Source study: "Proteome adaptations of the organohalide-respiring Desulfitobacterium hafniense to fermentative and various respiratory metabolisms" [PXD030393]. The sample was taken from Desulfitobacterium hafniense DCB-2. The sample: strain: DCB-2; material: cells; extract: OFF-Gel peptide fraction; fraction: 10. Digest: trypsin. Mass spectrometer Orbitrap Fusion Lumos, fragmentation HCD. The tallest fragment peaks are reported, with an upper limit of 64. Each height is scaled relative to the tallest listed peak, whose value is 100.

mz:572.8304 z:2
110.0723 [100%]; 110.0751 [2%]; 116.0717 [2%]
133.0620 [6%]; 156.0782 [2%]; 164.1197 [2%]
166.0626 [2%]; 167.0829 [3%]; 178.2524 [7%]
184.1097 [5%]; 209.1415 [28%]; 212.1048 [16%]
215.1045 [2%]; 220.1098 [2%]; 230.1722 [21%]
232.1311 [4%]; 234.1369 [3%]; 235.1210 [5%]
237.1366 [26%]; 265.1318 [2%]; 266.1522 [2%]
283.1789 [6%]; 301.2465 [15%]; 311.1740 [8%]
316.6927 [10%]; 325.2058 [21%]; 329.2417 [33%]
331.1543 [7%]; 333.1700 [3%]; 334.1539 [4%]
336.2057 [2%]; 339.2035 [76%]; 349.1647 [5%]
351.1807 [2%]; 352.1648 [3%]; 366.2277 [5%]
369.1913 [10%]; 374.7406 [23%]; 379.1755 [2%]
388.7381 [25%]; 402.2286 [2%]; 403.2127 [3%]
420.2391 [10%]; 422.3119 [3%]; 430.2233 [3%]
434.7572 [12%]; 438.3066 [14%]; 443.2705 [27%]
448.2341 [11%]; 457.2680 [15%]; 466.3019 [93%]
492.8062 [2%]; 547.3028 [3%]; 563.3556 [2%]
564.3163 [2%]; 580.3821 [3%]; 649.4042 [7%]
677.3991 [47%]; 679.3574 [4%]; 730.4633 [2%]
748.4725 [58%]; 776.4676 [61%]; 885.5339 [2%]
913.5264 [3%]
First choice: [TMT6plex]-VHPNVHVN (0.99)
Mods: a TMT 6/10/11-plex tag on the N-terminus
Chemical formula: C48[13C]4H82N15[15N]O13
Theoretical neutral mass: 1143.6352 Da
Share of listed intensity explained: 80%
Bond coverage: 7 of 7
Species: Desulfitobacterium hafniense
Neutral mass: 1143.646 Da
Assignments:
110.07,Imm-H
133.06,y1
184.11,int(PN-CO)
209.14,int(VH-CO)
212.10,int(PN)
215.10,y2-NH3
230.17,whole tag
232.13,y2
235.12,int(HP)
237.14,int(VH)
301.25,a1
311.17,int(PNV)
329.24,b1
336.21,int(VHV)
339.20,b4 2+
349.16,int(HPN)
351.18,y3-H2O
352.16,y3-NH3
369.19,y3
388.74,b5 2+
438.31,a2
448.23,int(HPNV)
457.27,b6 2+
466.30,b2
547.30,int(PNVHV)
563.36,b3
564.32,p-NH3 2+
649.40,a4
677.40,b4
679.36,y6
748.47,a5
776.47,b5
885.53,a6
913.53,b6